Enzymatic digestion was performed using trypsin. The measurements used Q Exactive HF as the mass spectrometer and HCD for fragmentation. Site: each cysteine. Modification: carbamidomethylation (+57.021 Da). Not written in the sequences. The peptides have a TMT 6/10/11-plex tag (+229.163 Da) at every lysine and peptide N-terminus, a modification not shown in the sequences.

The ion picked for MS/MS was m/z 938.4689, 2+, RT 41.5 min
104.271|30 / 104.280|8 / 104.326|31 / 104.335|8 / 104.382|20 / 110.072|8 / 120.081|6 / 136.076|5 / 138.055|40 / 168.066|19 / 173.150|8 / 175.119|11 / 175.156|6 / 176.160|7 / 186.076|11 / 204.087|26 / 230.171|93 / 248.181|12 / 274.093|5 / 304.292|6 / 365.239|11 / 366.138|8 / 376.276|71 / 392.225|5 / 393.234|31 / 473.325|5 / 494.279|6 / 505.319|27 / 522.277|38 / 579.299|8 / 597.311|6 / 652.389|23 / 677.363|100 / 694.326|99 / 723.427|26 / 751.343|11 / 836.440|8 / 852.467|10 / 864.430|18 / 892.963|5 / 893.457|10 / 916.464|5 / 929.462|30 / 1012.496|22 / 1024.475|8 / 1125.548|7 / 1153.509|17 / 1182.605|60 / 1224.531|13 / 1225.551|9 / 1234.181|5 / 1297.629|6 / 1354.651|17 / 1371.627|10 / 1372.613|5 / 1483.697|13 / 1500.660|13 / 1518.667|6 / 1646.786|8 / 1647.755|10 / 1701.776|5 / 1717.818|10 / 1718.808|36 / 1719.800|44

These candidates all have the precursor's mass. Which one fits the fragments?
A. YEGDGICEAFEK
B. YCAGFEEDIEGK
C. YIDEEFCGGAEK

A. Looking at matched b and y ions, we get 21 for A, 4 for B and 6 for C.

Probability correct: 0.99
Marked peaks: imm F 120.081, imm Y 136.076, whole tag 230.171, a1 365.239, y1 376.276, b1 393.234, a2 494.279, y2 505.319, b2 522.277, b3 579.299, y3 652.389, b4 694.326, y4 723.427, b5 751.343, a6 836.440, y5 852.467, b6 864.430, parent-H2O²⁺ 929.462, y6 1012.496, b7 1024.475, b8 1153.509, y8 1182.605, b9 1224.531, y9 1297.629, y10 1354.651, b10 1371.627, y11 1483.697, b11 1500.660